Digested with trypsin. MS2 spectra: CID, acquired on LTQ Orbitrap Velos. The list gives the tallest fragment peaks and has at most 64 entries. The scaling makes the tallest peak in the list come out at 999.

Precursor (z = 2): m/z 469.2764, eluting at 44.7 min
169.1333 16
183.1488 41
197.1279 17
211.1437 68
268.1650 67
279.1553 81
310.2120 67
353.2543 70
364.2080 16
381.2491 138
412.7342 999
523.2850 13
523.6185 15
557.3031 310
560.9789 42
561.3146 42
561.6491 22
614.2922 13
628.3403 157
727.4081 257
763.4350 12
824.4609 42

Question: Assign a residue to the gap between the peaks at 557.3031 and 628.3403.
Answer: The residue mass of alanine (A) is 71.0371, which matches the gap of 71.0372.

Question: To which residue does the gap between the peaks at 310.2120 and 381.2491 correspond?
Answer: Subtraction gives 71.0371, which matches the residue mass of alanine (A) (71.0371).

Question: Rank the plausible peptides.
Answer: IPVAPGVQ[Deamidated]R (good)

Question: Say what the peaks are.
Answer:
y5 557.3031
y5^2+ 279.1553
y6 628.3403
y7 727.4081
y7^2+ 364.2080
y8 824.4609
y8^2+ 412.7342
b2 211.1437
b3 310.2120
b4 381.2491
b8 763.4350
a2 183.1488
a4 353.2543
internal-PV-CO 169.1333
internal-PV 197.1279
internal-PVA 268.1650

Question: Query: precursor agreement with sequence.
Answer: Against the calculated m/z of 469.2769, the error is -1.1 ppm.

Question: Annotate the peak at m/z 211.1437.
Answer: m/z: 211.1437 | Ion: b2 | Description: the first 2 residues (IP), charge 1+